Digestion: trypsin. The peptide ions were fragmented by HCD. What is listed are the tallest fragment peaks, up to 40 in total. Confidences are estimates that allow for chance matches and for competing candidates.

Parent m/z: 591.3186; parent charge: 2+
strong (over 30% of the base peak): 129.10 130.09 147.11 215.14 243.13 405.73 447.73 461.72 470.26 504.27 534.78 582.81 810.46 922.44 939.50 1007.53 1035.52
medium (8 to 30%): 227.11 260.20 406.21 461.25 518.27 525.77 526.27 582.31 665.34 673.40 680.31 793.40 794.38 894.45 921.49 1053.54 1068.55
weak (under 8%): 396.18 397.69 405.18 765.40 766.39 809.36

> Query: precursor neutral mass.
1180.623 Da, from (m/z − 1.00728) × 2.

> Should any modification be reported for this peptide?
Modifications to report: none.

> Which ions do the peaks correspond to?
y1: 147.11
y2: 260.20
y5: 673.40
y6: 810.46
y6++: 405.73
y7: 939.50
y7++: 470.26
y8: 1068.55
y8++: 534.78
b2: 243.13
b5: 665.34
b6: 794.38
b6++: 397.69
b7: 922.44
b7++: 461.72
b8: 1035.52
b8++: 518.27
y1-H2O: 129.10
y1-NH3: 130.09
y7-H2O: 921.49
y7-H2O++: 461.25
y8-H2O++: 525.77
y8-NH3++: 526.27
a2: 215.14
a6: 766.39
a7: 894.45
a8: 1007.53
prec-H2O++: 582.31
prec-NH3++: 582.81

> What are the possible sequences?
LEEHREQIK
Match probability: 0.99

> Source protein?
Eukaryotic translation initiation factor 4 gamma 1a isoform X1 (eif4g1a, A0A8M3B020), residues 1034 to 1042.

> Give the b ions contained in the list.
b2, b5, b6, b7 and b8.

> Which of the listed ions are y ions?
y1, y2, y5, y6, y7 and y8.

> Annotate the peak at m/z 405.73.
The ion y6++ gives the peak at m/z 405.73; it corresponds to the last 6 residues (HREQIK), charge 2+.